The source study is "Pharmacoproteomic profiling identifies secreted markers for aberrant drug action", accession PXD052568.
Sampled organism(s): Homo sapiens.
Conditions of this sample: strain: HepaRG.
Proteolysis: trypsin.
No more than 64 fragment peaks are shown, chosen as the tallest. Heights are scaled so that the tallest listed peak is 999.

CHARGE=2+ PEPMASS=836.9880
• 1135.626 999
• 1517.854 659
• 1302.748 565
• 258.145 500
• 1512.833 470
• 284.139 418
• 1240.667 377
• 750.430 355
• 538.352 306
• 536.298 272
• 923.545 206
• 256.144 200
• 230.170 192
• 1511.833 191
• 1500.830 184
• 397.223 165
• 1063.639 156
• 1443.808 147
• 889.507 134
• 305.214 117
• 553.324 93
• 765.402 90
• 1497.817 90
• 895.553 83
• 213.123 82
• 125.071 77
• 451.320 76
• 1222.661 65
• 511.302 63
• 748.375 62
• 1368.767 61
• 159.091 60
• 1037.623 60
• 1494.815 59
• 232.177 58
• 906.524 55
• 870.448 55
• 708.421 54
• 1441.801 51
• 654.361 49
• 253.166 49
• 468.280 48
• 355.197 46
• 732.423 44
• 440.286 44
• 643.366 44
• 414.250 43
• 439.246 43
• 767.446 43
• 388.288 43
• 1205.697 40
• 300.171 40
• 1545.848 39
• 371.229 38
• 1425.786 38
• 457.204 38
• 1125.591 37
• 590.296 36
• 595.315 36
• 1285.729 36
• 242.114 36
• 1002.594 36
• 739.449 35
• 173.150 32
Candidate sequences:
1) SGLLPWLRPDSK[TMTpro] 0.99
PTMs: a TMTpro tag on K12
Chemical formula: C71[13C]7H126N18[15N]2O20
Theoretical neutral mass: 1671.9633 Da
Precursor error: -1.1 ppm
Matched intensity: 56%
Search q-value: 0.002
Protein match: S-adenosylmethionine synthase isoform type-1 (MAT1A, Q00266)
Residues: 170-181
Organism: Homo sapiens
Measured neutral mass: 1671.961 Da
Order not fixed by the main ion series: S1-L3, P9-D10
Explained peaks: 451.320 [y1 +K[TMTpro]]; 538.352 [y2 +S]; 750.430 [y4 +PD]; 1205.697 [y7 +WLR]; 1302.748 [y8 +P]; 708.421 [y9++ +L]; 258.145 [b3 +SGL]; 371.229 [b4 +L]; 468.280 [b5 +P]; 654.361 [b6 +W]; 767.446 [b7 +L]; 923.545 [b8 +R]; 1135.626 [b10 +PD]; 1222.661 [b11 +S]; 732.423 [y4-H2O]; 889.507 [y5-NH3]; 1285.729 [y8-NH3]; 643.366 [y8-NH3++]; 1002.594 [b9-H2O]; 440.286 [a5]; 739.449 [a7]; 895.553 [a8]; 256.144 [internal PW-CO]; 284.139 [internal PW]; 300.171 [internal WL]; 397.223 [internal LPW]; 553.324 [internal PWLR]; 765.402 [internal PWLRPD]; 159.091 [W immonium]; 305.214 [cleaved tag]